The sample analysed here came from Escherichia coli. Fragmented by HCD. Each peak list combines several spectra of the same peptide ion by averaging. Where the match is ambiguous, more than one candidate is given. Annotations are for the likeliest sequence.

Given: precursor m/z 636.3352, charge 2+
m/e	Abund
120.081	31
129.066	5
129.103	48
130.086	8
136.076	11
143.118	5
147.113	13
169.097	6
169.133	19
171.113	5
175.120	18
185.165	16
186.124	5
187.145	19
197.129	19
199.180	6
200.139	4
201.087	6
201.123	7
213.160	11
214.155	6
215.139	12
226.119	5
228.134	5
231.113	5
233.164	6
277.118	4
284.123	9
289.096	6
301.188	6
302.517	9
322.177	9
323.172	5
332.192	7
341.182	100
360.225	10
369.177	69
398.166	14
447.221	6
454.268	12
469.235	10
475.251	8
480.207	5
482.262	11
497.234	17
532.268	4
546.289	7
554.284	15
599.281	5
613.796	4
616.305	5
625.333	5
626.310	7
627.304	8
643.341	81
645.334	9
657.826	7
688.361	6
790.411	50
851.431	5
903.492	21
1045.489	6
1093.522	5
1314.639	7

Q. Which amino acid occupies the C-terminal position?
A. Lysine, K.

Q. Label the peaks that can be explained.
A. {"y1": 147.113, "y3": 360.225, "y4": 475.251, "y5": 546.289, "y6": 643.341, "y6++": 322.177, "y7": 790.411, "y8": 903.492, "b4": 369.177, "b5": 482.262, "y1-H2O": 129.103, "y1-NH3": 130.086, "y6-H2O": 625.333, "y6-NH3": 626.310, "a4": 341.182, "a5": 454.268, "internal-PAD": 284.123, "internal-PADN": 398.166, "internal-PADNV": 497.234, "Imm-F": 120.081}

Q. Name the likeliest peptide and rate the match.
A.
#1 Q[Gln->pyro-Glu]TGVIFPADNVK | almost certain

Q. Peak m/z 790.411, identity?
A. That's y7 at m/z 790.411, in other words the last 7 residues (FPADNVK), charge 1+.

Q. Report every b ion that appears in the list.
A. b4 and b5.

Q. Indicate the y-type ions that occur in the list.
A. y1, y3, y4, y5, y6, y7 and y8.